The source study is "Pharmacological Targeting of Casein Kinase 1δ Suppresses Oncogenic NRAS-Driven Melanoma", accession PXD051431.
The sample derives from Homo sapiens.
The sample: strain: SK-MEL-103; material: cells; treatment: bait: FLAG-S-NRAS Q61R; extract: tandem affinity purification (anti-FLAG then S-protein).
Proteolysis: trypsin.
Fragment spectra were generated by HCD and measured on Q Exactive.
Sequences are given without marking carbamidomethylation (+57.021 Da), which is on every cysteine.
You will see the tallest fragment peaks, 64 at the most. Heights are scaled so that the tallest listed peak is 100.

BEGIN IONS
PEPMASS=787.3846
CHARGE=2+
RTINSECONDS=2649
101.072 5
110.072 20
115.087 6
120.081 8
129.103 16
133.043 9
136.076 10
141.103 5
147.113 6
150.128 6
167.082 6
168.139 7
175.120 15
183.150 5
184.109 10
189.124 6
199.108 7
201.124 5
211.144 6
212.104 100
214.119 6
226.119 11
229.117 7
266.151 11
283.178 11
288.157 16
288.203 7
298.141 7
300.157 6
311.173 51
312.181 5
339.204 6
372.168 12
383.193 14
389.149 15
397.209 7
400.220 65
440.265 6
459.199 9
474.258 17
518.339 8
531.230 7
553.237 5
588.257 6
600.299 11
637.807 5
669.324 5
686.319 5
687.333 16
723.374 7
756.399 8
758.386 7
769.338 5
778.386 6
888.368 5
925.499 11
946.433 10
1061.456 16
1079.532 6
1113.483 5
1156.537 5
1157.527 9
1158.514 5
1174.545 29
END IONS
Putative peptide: IDCVSKNEDIPNVA (0.90)
PTMs: only the fixed ones
Molecular formula: C65H108N18O25S
Monoisotopic mass: 1572.7454 Da
Backbone bonds with an ion: 6 of 13
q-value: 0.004
Protein's organism: Homo sapiens
Neutral mass: 1572.755 Da
Termini: one end was not made by the enzyme
Labelled peaks:
133.043 Imm-C(cam)
189.124 y2
201.124 a2
229.117 b2
311.173 internal-PNV
383.193 y4-NH3
389.149 b3
400.220 y4
531.230 b9^2+
686.319 b6-NH3
778.386 p-H2O^2+
946.433 b8
1061.456 b9
1156.537 b10-H2O
1157.527 b10-NH3
1174.545 b10